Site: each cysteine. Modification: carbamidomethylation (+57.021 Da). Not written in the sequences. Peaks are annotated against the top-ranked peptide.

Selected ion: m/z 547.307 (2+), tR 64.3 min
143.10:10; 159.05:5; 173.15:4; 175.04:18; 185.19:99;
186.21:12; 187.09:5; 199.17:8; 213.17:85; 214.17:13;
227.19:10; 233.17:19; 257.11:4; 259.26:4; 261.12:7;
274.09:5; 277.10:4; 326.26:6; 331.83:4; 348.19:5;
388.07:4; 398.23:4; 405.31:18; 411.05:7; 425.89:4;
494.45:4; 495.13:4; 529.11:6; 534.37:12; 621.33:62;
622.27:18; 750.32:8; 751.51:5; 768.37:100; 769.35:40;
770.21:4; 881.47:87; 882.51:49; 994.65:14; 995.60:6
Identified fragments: 175.04 -> y1 | 185.19 -> a2 | 213.17 -> b2 | 257.11 -> y2-NH3 | 274.09 -> y2 | 326.26 -> b3 | 405.31 -> y3 | 534.37 -> y4 | 621.33 -> y5 | 622.27 -> y5 13C | 750.32 -> y6-H2O | 768.37 -> y6 | 769.35 -> y6 13C | 881.47 -> y7 | 882.51 -> y7 13C | 994.65 -> y8 | 995.60 -> y8 13C
Shortlist:
  VLIFSQ(+0.98)MVR, 99%
Modified residues: deamidation on Q6; Residues the ladder does not order: none

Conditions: The specimen is from Homo sapiens. Conditions of this sample: strain: iPSC-derived neural progenitor line GM8330-8; material: nuclear fraction; treatment: CHD8 immunoprecipitation (antibody NB100-60418, C-terminal); extract: co-immunoprecipitate, in-gel trypsin digest. The digesting enzyme was trypsin. Instrument and fragmentation method: Orbitrap Fusion, HCD. Fragments were measured at unit resolution, so match them within 0.5 m/z.